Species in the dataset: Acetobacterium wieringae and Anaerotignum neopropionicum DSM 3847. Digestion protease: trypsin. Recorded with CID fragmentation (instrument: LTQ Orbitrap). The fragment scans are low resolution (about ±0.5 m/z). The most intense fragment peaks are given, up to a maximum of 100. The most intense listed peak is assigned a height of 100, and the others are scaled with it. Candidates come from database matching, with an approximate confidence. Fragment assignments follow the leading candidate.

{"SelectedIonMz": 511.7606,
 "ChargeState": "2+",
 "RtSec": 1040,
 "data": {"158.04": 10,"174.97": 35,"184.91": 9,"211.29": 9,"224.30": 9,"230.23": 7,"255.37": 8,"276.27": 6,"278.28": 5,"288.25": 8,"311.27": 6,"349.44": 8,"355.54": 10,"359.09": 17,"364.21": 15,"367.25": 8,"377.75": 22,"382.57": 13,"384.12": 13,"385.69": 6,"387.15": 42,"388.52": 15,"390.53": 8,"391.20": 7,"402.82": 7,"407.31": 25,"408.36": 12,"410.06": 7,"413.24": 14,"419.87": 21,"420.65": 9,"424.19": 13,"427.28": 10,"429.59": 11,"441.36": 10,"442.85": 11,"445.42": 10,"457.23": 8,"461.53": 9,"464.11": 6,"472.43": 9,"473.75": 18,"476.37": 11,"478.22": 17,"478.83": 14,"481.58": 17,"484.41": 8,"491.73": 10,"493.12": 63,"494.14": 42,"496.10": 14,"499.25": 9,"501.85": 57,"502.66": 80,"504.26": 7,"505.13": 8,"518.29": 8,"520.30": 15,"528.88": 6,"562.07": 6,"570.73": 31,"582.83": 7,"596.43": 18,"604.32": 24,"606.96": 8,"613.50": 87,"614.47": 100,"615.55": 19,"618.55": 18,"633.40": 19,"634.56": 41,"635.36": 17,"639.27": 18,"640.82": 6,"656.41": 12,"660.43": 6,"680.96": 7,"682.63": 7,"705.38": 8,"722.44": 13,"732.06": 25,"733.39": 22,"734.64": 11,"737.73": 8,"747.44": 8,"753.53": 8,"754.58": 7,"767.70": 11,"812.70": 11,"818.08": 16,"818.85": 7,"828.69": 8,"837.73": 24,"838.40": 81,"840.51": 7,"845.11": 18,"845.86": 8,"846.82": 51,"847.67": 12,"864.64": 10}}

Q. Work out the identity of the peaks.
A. [(276.27, "y(2)"), (639.27, "y(5)"), (838.40, "y(7)"), (419.87, "y(7)²⁺"), (747.44, "b(7)"), (367.25, "b(4)-NH3"), (384.12, "b(4) or y(6)²⁺"), (476.37, "y(4) or y(8)²⁺"), (502.66, "precursor-H2O²⁺")]

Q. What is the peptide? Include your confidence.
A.
1. ALAQYAEEK (prob. 0.95)